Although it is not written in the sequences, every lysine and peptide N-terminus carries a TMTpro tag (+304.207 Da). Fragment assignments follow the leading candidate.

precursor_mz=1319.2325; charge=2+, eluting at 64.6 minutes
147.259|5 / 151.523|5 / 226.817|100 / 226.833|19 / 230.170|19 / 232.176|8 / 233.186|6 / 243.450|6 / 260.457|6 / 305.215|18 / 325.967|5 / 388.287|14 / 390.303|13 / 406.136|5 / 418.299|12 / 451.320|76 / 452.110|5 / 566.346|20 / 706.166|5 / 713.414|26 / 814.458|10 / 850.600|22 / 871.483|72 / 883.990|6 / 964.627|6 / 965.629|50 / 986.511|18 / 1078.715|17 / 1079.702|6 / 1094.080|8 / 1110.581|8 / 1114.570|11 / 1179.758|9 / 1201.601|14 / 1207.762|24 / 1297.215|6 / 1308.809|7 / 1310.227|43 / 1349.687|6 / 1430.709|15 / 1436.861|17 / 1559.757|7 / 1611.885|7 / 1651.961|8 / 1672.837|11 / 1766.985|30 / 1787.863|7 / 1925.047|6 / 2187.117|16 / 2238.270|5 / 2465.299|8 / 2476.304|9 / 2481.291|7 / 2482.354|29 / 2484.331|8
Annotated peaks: 451.320 [y1 +K] | 566.346 [y2 +D] | 713.414 [y3 +F] | 814.458 [y4 +T] | 871.483 [y5 +G] | 986.511 [y6 +D] | 1114.570 [y7 +Q] | 1201.601 [y8 +S] | 1430.709 [y10 +TQ] | 1559.757 [y11 +E] | 1672.837 [y12 +L] | 1787.863 [y13 +D] | 1110.581 [y14++ +K] | 418.299 [b1 +L] | 850.600 [b2 +K] | 965.629 [b3 +D] | 1078.715 [b4 +L] | 1207.762 [b5 +E] | 1308.809 [b6 +T] | 1436.861 [b7 +Q] | 1651.961 [b9 +SQ] | 1766.985 [b10 +D] | 883.990 [b10++] | 1925.047 [b12 +GT] | 1094.080 [b14++ +FD] | 390.303 [a1] | 1179.758 [a5] | 1310.227 [parent-H2O++] | 305.215 [whole tag]
Sequence: LKDLETQSQDGTFDK
Certainty: high
Precursor mass error: +1.0 ppm | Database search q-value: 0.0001 | Precursor neutral mass: 2636.450 Da

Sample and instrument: For digestion, trypsin was used. The mass spectrometer was Orbitrap Fusion Lumos.